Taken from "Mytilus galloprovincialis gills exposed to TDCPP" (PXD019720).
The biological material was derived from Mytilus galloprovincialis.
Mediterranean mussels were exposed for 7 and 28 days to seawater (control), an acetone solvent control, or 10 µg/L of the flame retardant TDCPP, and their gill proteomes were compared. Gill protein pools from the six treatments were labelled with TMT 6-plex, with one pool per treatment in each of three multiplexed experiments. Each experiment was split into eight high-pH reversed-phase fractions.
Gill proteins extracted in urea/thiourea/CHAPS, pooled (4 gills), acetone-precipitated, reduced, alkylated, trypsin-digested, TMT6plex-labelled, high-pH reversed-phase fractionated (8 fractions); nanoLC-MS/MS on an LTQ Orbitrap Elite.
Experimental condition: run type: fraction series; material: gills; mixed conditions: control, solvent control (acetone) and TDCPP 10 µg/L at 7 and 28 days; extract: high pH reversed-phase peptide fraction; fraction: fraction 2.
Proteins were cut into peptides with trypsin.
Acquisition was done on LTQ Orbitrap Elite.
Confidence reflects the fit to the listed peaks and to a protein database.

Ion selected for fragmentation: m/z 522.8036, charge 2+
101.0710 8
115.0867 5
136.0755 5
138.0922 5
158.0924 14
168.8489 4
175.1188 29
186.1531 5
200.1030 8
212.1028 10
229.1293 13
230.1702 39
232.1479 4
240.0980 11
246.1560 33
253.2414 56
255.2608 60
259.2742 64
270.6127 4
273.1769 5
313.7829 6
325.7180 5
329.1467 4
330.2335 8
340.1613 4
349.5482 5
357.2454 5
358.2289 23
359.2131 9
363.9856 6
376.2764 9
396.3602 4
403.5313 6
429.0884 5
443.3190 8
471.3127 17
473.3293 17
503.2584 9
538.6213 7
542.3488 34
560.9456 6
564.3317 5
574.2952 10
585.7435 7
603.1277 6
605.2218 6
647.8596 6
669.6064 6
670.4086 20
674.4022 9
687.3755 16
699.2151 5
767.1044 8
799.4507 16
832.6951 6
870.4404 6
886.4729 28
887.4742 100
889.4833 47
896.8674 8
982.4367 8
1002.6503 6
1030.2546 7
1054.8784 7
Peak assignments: 175.1188 -> y1, 246.1560 -> y2, 503.2584 -> y4, 574.2952 -> y5, 687.3755 -> y6, 358.2289 -> b1, 471.3127 -> b2, 542.3488 -> b3, 670.4086 -> b4, 799.4507 -> b5, 158.0924 -> y1-17, 229.1293 -> y2-17, 330.2335 -> a1, 443.3190 -> a2, 329.1467 -> AQE internal, 101.0710 -> Q immonium, 230.1702 -> intact tag
Putative IDs:
1. (tmt)-QLAQEAR (high)
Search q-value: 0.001
Species: Mytilus galloprovincialis
Precursor neutral mass: 1043.593 Da